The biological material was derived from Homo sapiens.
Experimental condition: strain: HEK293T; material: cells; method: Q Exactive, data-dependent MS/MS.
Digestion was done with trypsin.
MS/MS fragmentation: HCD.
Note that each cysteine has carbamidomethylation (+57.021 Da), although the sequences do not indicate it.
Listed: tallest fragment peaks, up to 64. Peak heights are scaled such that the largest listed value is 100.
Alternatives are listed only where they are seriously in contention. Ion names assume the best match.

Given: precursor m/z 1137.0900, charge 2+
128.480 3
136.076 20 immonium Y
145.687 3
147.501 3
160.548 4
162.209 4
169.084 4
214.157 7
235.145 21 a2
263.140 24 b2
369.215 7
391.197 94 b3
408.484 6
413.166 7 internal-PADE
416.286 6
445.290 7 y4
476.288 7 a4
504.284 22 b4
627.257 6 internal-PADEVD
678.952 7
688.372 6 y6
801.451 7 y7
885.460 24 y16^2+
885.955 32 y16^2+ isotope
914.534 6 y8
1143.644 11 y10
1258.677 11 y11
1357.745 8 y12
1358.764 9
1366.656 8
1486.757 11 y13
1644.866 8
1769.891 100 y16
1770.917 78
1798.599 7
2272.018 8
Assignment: YVQLPADEVDTQLLQDAARK (99%)
Modified residues: none; Formula: C99H161N27O34; Calculated mass: 2272.1699 Da; Precursor mass error: -2.0 ppm; Intensity explained: 71%; Bond coverage: 11 of 19; From protein: U6 snRNA-associated Sm-like protein LSm2 (LSM2, Q9Y333); Residues: 69-88; Organism: Homo sapiens